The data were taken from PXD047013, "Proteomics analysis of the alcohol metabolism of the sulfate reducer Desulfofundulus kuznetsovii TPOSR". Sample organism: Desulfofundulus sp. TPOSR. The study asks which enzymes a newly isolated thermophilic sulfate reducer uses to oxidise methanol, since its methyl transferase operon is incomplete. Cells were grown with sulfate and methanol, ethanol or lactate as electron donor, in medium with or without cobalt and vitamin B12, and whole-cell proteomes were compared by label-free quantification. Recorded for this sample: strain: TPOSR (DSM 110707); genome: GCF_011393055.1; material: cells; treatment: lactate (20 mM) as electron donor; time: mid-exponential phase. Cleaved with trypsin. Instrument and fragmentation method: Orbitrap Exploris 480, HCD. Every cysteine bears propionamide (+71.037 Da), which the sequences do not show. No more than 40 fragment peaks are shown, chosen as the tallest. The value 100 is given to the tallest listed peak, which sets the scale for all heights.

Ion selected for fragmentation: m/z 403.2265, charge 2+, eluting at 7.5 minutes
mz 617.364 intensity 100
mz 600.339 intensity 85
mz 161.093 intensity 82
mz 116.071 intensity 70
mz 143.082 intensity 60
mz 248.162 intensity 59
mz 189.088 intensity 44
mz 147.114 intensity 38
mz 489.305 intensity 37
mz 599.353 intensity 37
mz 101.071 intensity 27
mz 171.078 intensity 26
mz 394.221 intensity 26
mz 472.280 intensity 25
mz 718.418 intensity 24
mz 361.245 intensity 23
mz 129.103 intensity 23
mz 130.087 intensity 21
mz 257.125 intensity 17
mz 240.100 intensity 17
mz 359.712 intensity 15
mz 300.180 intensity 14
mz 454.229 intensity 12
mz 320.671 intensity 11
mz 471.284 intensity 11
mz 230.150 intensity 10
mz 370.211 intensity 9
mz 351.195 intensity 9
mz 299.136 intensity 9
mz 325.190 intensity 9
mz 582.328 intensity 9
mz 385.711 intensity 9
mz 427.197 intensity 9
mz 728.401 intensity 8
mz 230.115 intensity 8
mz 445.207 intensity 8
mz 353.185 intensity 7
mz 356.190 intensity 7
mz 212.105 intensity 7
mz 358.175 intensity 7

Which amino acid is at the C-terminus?
Lysine, K.

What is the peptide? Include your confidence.
STQQITK
ID confidence: 0.99
Other possibilities: none close

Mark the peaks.
147.114 = y_1 | 248.162 = y_2 | 361.245 = y_3 | 489.305 = y_4 | 617.364 = y_5 | 718.418 = y_6 | 359.712 = y_6²⁺ | 189.088 = b_2 | 445.207 = b_4 | 129.103 = y_1-H2O | 130.087 = y_1-NH3 | 230.150 = y_2-H2O | 472.280 = y_4-NH3 | 599.353 = y_5-H2O | 600.339 = y_5-NH3 | 300.180 = y_5-H2O²⁺ | 351.195 = y_6-NH3²⁺ | 171.078 = b_2-H2O | 299.136 = b_3-H2O | 427.197 = b_4-H2O | 161.093 = a_2 | 394.221 = parent-H2O²⁺ | 212.105 = internal TQ-H2O | 230.115 = internal TQ | 257.125 = internal QQ | 358.175 = internal TQQ | 370.211 = internal QQI | 101.071 = Imm-Q

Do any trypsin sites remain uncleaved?
Zero missed sites.

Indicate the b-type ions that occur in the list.
b2 and b4.